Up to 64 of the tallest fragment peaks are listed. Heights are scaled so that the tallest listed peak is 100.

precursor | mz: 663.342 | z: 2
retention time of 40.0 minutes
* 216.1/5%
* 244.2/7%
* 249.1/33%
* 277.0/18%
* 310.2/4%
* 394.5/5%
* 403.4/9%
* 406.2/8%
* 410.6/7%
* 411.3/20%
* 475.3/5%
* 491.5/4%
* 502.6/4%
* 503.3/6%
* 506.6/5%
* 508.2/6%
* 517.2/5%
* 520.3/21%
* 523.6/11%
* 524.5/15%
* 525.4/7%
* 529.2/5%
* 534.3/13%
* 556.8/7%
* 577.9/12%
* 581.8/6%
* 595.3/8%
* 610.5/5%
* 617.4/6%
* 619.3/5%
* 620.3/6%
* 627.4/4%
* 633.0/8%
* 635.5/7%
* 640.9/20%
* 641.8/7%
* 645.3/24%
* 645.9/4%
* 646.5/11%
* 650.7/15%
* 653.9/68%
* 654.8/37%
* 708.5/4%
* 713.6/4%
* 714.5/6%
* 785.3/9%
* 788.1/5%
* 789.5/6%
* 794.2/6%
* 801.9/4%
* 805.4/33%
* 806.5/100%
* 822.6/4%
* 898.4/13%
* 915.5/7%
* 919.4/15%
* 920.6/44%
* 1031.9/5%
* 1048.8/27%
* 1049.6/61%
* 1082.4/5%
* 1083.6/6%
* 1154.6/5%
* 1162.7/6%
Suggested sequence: YLENPNALTER(+6)
ID confidence: confident
Formula: C51[13C]6H90N16O20
Calculated monoisotopic mass: 1324.6719 Da
Share of listed intensity explained: 49%
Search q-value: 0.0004
Protein: KN motif and ankyrin repeat domain-containing protein 2 (Kank2, Q8BX02)
Protein positions: 596-606
Taxon: Mus musculus
Precursor neutral mass: 1324.669 Da
Stretches of unproven order: N6-A7, E10-R11
What each peak is:
mz,ion
806.5,y_7
653.9,p-H2O++
1049.6,y_9
920.6,y_8
249.1,a_2
520.3,b_4
411.3,y_3
524.5,y_4
785.3,b_7-NH3
406.2,b_3
915.5,b_8
617.4,b_5
1162.7,y_10
503.3,b_4-NH3
714.5,b_6-NH3
789.5,y_7-NH3
310.2,y_2

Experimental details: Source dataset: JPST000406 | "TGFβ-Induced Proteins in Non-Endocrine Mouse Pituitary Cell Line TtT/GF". Taxonomy: Mus musculus. Sample details: strain: TtT/GF; material: cultured cells; silac mix: vehicle (light) and TGFβ (heavy); fraction: fraction 4. Protease: trypsin. Which instrument? LTQ Orbitrap. Fragment tolerance: 0.5 m/z.